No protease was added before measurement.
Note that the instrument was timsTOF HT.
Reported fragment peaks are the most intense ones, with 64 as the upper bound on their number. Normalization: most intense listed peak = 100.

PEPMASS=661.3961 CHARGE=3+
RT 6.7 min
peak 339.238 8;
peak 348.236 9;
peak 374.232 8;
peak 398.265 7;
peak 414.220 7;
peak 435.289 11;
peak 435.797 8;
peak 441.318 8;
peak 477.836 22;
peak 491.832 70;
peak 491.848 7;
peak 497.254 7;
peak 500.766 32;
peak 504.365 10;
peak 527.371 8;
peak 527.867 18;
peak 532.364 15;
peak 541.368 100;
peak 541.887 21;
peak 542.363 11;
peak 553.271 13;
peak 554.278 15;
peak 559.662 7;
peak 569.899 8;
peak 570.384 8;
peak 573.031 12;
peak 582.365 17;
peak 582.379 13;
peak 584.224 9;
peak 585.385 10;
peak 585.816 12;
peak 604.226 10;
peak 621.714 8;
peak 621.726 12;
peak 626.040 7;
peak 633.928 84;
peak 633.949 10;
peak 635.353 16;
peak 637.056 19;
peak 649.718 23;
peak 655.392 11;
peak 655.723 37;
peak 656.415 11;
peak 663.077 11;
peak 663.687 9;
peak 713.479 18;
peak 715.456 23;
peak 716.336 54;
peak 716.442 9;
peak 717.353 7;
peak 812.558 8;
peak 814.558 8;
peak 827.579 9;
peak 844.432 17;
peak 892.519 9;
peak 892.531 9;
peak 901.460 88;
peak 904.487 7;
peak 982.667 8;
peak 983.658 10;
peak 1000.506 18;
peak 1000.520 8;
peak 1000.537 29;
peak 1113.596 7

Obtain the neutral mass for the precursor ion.
The m/z less the proton mass (1.00728), all multiplied by 3, is 1981.166 Da.

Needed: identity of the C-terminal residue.
G (glycine).

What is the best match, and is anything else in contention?
AKRTKKVGIVGKYGTRYG
Chance of being right: 0.99
Also possible: none found

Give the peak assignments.
553.27	y5
716.34	y6
844.43	y7
901.46	y8
1000.52	y9
500.77	y9²⁺
1113.60	y10
585.82	y11²⁺
635.35	y12²⁺
585.39	b5
713.48	b6
812.56	b7
435.29	b8²⁺
982.67	b9
491.83	b9²⁺
541.37	b10²⁺
633.93	b12²⁺
715.46	b13²⁺
348.24	b6-H2O²⁺
398.27	b7-NH3²⁺
532.36	b10-H2O²⁺
655.39	parent-H2O³⁺
655.72	parent-NH3³⁺

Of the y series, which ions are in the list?
y5, y6, y7, y8, y9, y10, y11 and y12.

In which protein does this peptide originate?
Large ribosomal subunit protein eL43 (Rpl37a, P61514), residues 2 to 19.